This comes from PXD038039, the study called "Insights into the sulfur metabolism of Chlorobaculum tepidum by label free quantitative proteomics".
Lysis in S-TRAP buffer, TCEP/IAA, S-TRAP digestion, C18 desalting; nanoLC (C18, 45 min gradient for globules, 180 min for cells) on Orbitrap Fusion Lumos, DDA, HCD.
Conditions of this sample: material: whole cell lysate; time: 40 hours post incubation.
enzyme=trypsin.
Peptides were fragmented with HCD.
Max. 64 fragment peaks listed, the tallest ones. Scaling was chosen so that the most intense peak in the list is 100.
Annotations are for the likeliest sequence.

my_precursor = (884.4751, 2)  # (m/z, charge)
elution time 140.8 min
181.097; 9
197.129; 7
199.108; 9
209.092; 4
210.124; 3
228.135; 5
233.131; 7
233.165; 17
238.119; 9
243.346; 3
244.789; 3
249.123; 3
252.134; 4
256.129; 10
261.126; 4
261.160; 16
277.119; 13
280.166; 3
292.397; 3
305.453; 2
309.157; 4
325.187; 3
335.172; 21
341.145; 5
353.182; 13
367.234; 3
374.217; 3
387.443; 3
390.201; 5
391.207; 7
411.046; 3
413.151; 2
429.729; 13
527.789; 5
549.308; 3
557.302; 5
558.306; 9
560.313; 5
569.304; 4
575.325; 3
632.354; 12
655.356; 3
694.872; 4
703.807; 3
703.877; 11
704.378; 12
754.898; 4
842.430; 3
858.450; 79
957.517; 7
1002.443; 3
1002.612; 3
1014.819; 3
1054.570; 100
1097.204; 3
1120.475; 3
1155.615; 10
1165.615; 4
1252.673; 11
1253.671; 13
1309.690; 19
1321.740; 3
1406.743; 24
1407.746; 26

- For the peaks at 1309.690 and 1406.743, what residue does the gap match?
  Measured gap 97.053 versus residue mass 97.053: a match to proline (P).

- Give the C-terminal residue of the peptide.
  Residue: arginine (R).

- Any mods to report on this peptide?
  Modifications to report: none.

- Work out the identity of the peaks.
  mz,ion
632.35,y5
858.45,y7 +PE
957.52,y8 +V
1054.57,y9 +P
527.79,y9^2
1155.62,y10 +T
1252.67,y11 +P
1309.69,y12 +G
655.36,y12^2
1406.74,y13 +P
703.88,y13^2
261.16,b2 +LF
569.30,y10-H2O^2
694.87,y13-H2O^2
233.17,a2
181.10,internal-TP-H2O
197.13,internal-PV
199.11,internal-TP
238.12,internal-TPG-H2O
249.12,internal-FT
252.13,internal-PGP
256.13,internal-TPG
341.15,internal-PEN
353.18,internal-TPGP
704.38,y13^2 isotope
1253.67,y11 isotope
1407.75,y13 isotope

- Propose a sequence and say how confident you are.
  LFTPGPTPVPENVMLR [0.99]

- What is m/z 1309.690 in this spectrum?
  The signal at m/z 1309.690 is annotated y12: the last 12 residues (GPTPVPENVMLR), charge 1+.

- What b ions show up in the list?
  b2.

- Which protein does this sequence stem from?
  Aminotransferase, class V (CT0070, Q8KG98), residues 5 to 20.

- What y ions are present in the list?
  y5, y7, y8, y9, y10, y11, y12 and y13.